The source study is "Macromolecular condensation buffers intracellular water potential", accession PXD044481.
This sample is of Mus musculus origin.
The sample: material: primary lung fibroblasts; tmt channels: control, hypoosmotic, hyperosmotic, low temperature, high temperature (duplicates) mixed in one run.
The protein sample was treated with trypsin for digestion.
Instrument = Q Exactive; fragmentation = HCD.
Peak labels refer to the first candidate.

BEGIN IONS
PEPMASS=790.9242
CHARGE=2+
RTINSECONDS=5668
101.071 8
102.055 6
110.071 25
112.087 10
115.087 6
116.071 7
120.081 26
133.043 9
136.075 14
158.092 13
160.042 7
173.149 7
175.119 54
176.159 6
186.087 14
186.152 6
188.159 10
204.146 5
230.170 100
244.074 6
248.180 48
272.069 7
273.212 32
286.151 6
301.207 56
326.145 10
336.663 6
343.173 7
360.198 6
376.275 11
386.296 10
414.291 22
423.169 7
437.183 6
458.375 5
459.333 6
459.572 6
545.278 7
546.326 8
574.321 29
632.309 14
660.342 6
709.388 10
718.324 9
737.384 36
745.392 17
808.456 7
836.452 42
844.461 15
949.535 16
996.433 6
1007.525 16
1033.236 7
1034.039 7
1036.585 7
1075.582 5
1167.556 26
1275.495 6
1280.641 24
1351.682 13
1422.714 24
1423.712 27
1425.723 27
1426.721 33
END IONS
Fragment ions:
| m/z | ion |
|---|---|
| 230.170 | whole tag |
| 301.207 | b1 |
| 175.119 | y1 |
| 836.452 | b5 |
| 737.384 | b4 |
| 273.212 | a1 |
| 574.321 | b3 |
| 1167.556 | y10 |
| 1280.641 | y11 |
| 414.291 | b2 |
| 745.392 | y7 |
| 949.535 | b6 |
| 1007.525 | y9 |
| 844.461 | y8 |
| 632.309 | y6 |
| 186.087 | internal GQ |
| 136.075 | imm Y |
| 158.092 | y1-NH3 |
| 386.296 | a2 |
| 709.388 | a4 |
| 112.087 | imm R-NH3 |
| 133.043 | imm C(cam) |
| 546.326 | a3 |
| 101.071 | imm Q |
| 545.278 | y5 |
| 423.169 | internal C[Carbamidomethyl]YV |
| 343.173 | y3-NH3 |
| 808.456 | a5 |
| 286.151 | y2-NH3 |
| 437.183 | internal LC[Carbamidomethyl]Y |
| 360.198 | y3 |
| 1075.582 | b8-H2O |
Candidate peptides:
1. [TMT6plex]-ALC[Carbamidomethyl]YVISGQGQR (high)
Theoretical neutral mass: 1579.8344 Da; Explained intensity: 63%; Protein: Microtubule-associated protein 1S (Map1s, Q8C052); Protein's organism: Mus musculus; Precursor neutral mass: 1579.834 Da